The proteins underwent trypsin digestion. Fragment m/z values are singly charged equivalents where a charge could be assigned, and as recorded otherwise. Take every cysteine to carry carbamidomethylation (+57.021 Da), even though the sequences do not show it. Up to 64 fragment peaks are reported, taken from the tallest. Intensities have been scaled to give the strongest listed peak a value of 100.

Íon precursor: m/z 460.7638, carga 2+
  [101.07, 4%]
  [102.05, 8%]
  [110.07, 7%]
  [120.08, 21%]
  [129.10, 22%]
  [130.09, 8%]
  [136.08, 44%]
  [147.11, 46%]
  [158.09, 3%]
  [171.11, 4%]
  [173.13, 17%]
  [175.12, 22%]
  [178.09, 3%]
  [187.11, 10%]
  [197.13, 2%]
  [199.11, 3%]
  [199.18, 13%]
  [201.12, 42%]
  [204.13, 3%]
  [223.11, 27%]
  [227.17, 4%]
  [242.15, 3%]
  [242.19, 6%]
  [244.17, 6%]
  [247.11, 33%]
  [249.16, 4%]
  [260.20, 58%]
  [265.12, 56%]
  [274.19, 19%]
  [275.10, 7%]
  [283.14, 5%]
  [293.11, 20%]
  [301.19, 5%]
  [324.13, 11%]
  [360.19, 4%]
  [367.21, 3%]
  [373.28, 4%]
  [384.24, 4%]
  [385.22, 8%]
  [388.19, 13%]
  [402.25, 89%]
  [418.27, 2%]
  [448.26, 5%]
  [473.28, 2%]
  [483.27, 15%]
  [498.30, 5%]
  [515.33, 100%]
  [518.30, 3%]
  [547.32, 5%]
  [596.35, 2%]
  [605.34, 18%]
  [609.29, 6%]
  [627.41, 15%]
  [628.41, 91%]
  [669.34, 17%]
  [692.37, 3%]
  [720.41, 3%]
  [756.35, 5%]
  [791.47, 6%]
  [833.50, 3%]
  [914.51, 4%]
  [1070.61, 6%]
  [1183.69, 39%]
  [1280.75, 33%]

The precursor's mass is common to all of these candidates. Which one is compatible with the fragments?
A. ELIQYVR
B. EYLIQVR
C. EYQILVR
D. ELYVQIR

Answer: B

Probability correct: 0.99
Fragment assignments: {"y1": 175.12, "y2": 274.19, "y3": 402.25, "y4": 515.33, "y5": 628.41, "y6": 791.47, "b2": 293.11, "y1-NH3": 158.09, "y3-H2O": 384.24, "y3-NH3": 385.22, "y4-NH3": 498.30, "b2-H2O": 275.10, "b3-H2O": 388.19, "a1": 102.05, "a2": 265.12, "internal LI-CO": 199.18, "internal LI": 227.17, "internal IQ": 242.15, "Q immonium": 101.07, "Y immonium": 136.08}